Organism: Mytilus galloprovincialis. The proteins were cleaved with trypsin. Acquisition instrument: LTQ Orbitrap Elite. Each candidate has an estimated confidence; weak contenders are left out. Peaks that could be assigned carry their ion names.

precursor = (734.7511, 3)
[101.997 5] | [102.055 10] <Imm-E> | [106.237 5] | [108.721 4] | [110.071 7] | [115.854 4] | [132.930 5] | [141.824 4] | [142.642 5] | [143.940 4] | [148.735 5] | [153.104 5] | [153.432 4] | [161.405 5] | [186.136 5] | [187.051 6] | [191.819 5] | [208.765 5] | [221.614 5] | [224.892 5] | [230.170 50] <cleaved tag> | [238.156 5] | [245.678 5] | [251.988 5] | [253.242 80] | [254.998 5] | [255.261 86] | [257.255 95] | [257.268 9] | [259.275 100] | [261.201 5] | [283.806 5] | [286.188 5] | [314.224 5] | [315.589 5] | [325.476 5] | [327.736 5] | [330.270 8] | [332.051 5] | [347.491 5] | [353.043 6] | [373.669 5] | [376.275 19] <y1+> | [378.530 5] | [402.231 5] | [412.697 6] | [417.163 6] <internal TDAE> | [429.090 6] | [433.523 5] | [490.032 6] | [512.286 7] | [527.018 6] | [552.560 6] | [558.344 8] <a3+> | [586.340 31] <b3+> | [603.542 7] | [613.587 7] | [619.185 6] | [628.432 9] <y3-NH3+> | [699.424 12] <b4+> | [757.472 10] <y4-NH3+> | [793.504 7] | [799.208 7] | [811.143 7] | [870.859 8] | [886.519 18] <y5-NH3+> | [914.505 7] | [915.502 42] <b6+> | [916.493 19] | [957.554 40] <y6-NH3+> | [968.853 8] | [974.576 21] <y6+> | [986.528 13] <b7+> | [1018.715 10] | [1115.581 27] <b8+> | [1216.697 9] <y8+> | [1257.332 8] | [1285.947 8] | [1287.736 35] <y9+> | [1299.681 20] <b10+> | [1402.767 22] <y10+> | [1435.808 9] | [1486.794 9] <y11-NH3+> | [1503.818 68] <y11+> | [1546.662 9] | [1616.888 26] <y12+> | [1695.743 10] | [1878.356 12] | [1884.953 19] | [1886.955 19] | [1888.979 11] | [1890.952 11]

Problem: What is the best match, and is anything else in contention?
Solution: (ac)-ADK(tmt)LTDAEIAEELRK(tmt) (0.99)

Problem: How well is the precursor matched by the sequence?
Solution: The error is +0.3 ppm relative to the theoretical m/z of 734.7509.

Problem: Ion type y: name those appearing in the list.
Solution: y1, y6, y8, y9, y10, y11 and y12.

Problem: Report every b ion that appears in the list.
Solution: b3, b4, b6, b7, b8 and b10.

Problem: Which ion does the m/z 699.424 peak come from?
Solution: The peak at m/z 699.424 is b4+: the first 4 residues (ADKL), charge 1+.